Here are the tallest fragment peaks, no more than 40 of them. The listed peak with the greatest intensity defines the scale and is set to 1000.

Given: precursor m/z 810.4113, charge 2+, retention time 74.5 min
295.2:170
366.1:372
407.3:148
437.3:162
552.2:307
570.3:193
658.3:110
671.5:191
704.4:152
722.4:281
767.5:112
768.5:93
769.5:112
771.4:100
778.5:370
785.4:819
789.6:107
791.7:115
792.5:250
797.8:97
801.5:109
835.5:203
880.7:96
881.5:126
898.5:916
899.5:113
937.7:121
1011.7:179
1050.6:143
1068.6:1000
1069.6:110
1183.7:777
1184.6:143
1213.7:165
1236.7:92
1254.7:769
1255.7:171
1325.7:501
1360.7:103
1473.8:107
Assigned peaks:
407.3 → y3
570.3 → y4
671.5 → y5
785.4 → y6
898.5 → y7
1011.7 → y8
1068.6 → y9
1183.7 → y10
1254.7 → y11
1325.7 → y12
295.2 → b2
366.1 → b3
437.3 → b4
552.2 → b5
722.4 → b7
835.5 → b8
1050.6 → b10
1213.7 → b11
1360.7 → b12
1473.8 → b13
767.5 → y6-18
881.5 → y7-17
1236.7 → y11-18
704.4 → b7-18
801.5 → prec-18^2
899.5 → y7+i
1069.6 → y9+i
1184.6 → y10+i
1255.7 → y11+i
Possible identities:
1. M(ox)FAADGLINTYFIK | high, 99%
Calculated mass: 1618.8065 Da; Error: +0.9 ppm; Explained intensity: 85%; Bonds covered: 12 of 13; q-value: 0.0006; Neutral mass: 1618.808 Da

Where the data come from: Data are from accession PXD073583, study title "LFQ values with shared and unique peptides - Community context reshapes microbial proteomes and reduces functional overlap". The proteins were cleaved with trypsin. Fragmentation: CID. Fragments were measured at unit resolution, so match them within 0.5 m/z.